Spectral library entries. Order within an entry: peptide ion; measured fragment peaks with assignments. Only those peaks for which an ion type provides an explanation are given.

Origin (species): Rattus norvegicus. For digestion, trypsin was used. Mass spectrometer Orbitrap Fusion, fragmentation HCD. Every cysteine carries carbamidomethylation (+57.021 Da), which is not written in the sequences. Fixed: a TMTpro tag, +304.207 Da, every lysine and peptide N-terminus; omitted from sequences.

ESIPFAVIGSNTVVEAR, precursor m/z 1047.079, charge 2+
120.081 3 F immonium
158.092 3 y1-NH3
175.119 19 y1
201.123 3 int SI
217.134 4 int PF-CO
229.130 3 y2-NH3
245.128 6 int PF
246.156 35 y2
305.214 11 tag ion
316.166 14 int PFA
375.199 3 y3
406.262 11 a1
415.234 11 int PFAV
434.257 47 b1
474.267 6 y4
493.294 11 a2
503.279 13 b2-H2O
521.289 100 b2
528.318 4 int PFAVI
573.336 5 y5
606.378 43 a3
616.363 18 b3-H2O
634.373 61 b3
674.384 4 y6
771.399 3 y7-NH3
788.426 3 y7
875.459 4 y8
878.494 7 b5
932.479 19 y9
949.531 11 b6
1144.631 11 y11
1161.683 3 b8
1215.668 9 y12
1362.737 5 y13
1441.776 3 y14-H2O
1442.768 4 y14-NH3
1459.790 74 y14
1572.877 4 y15
1659.906 9 y16
ID confidence: confident, 99%

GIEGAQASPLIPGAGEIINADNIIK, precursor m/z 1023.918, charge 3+
155.082 12 int PG
183.149 42 int PL-CO
200.103 9 int AQ
211.144 40 int PL
226.119 17 int PGA
257.125 7 int GAQ
258.109 6 int EGA
283.140 12 int PGAG
298.176 11 int SPL
300.156 5 int IEG
305.215 11 tag ion
324.228 8 int PLI
362.236 13 b1
384.188 11 int QASP
412.183 57 int PGAGE
447.325 6 a2
451.320 100 y1
475.320 28 b2
525.267 29 int PGAGEI
564.404 83 y2
604.363 36 b3
661.385 40 b4
677.489 13 y3
704.426 8 a5
732.422 47 b5
791.531 21 y4
832.486 7 a6
860.480 38 b6
906.558 16 y5
931.517 38 b7
977.596 12 y6
990.554 7 a8
1000.539 31 b8-H2O
1018.549 55 b8
1091.639 17 y7
1204.722 8 y8
1228.687 22 b10
1341.771 16 b11
1342.773 19 b11 isotope
ID confidence: confident, 99%